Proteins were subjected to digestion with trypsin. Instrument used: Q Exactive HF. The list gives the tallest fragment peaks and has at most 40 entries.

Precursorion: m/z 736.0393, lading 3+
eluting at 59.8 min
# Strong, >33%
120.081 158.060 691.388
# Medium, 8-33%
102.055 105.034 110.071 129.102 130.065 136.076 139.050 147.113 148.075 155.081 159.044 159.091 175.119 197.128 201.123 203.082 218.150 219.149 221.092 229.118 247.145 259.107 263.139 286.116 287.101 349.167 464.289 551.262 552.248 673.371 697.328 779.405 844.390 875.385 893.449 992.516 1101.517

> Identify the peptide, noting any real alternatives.
* PGYLEHFWALVNWEFVAK, almost certain, 99%

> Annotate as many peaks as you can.
- 102.055: imm E
- 110.071: imm H
- 120.081: imm F
- 129.102: y1-H2O
- 136.076: imm Y
- 147.113: y1
- 155.081: b2
- 159.091: imm W
- 201.123: y2-NH3
- 218.150: y2
- 219.149: internal FV-CO
- 221.092: internal GY
- 247.145: internal FV
- 349.167: b6^2+
- 464.289: y4
- 551.262: b9^2+
- 697.328: b6
- 779.405: y6
- 844.390: b7
- 893.449: y7
- 992.516: y8
- 1101.517: b9

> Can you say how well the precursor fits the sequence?
Theoretical m/z 736.0422; mass error -3.9 ppm.